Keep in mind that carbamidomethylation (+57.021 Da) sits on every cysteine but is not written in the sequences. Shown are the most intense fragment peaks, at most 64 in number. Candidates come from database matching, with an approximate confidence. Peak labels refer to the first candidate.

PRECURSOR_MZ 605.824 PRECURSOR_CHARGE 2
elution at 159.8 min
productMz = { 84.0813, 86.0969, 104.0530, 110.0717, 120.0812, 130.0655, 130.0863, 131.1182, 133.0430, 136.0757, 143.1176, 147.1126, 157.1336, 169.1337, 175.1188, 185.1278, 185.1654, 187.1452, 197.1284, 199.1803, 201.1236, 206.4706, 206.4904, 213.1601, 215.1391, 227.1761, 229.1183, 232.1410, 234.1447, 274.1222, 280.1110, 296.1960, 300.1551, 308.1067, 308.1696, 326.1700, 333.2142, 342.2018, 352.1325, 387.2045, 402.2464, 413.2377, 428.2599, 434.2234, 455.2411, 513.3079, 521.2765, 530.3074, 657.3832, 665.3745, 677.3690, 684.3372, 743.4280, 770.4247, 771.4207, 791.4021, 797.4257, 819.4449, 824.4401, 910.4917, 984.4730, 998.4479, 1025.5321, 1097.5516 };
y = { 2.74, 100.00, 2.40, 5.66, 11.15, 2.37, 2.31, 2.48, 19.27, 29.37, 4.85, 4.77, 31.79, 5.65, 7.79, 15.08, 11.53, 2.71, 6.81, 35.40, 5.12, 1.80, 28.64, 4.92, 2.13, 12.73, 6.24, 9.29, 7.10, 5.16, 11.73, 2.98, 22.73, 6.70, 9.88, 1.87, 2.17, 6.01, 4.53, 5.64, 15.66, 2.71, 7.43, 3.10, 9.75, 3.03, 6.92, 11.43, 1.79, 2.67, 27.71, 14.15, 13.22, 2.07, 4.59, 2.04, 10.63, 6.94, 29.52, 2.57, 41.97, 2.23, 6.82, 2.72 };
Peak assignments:
- 175.1188: y1
- 232.1410: y2
- 402.2464: y4
- 530.3074: y5
- 677.3690: y6
- 824.4401: y7
- 984.4730: y8
- 1097.5516: y9
- 227.1761: b2
- 387.2045: b3
- 791.4021: b6-H2O
- 199.1803: a2
- 274.1222: int(LC)
- 280.1110: int(CF-CO)
- 308.1067: int(CF)
- 86.0969: imm L/I
- 120.0812: imm F
- 133.0430: imm C(cam)
Proposed sequence: ILCFFQGIGR - 99%
Elemental formula: C56H87N15O13S; Monoisotopic mass: 1209.6328 Da; Bonds covered: 8 of 9; Protein: Sodium-dependent phosphate transport protein 2B (SLC34A2, O95436); Protein positions: 91-100; Protein's organism: Homo sapiens; Observed mass: 1209.633 Da; Stretches of unproven order: G7-I8

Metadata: Derived from Homo sapiens. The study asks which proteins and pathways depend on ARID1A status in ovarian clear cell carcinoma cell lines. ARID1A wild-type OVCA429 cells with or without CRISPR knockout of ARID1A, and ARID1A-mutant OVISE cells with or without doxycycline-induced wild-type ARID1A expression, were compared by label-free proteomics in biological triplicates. Conditions of this sample: strain: OVISE; material: cultured cells; genotype: ARID1A mutant with tet-inducible wild-type ARID1A; treatment: doxycycline (ARID1A induction); dose: 1 µg/ml; time: 96 h; medium: RPMI 1640 with 10% fetal calf serum. The sample was digested using trypsin. Frag. method: HCD.